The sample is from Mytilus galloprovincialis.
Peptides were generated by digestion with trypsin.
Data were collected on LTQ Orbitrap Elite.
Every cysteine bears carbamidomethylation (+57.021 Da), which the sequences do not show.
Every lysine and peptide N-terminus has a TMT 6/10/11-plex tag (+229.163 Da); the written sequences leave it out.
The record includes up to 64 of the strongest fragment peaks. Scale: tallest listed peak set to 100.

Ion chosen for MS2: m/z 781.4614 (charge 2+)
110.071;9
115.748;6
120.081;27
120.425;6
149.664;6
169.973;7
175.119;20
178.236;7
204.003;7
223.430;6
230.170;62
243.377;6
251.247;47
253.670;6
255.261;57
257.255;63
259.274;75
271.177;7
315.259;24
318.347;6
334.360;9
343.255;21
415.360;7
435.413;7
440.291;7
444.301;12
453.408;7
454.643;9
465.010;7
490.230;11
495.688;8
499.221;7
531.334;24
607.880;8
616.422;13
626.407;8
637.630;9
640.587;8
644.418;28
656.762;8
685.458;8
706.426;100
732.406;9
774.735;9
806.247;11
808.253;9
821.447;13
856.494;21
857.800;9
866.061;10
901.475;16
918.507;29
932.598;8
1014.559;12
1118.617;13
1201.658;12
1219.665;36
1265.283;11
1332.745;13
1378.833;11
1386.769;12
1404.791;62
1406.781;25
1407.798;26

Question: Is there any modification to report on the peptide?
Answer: Yes, deamidation on N6.

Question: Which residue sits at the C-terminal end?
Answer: R, arginine.

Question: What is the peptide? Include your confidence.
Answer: LTSLPN[Deamidated]GTFLIR
Probability correct: 99%

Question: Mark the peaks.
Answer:
120.08: F immonium
175.12: y1
230.17: cleaved tag
271.18: y2-17
315.26: a1
343.26: b1
444.30: b2
531.33: b3
616.42: a4
626.41: b4-18
644.42: b4
706.43: y6
821.45: y7
856.49: b6
901.48: y8-17
918.51: y8
1014.56: b8
1118.62: y10
1201.66: y11-18
1219.67: y11

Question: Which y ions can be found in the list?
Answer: y1, y6, y7, y8, y10 and y11.

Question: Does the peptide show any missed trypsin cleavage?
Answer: Missed cleavages: none.

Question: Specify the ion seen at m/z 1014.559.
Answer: m/z 1014.559 is b8: the first 8 residues (LTSLPNGT), charge 1+.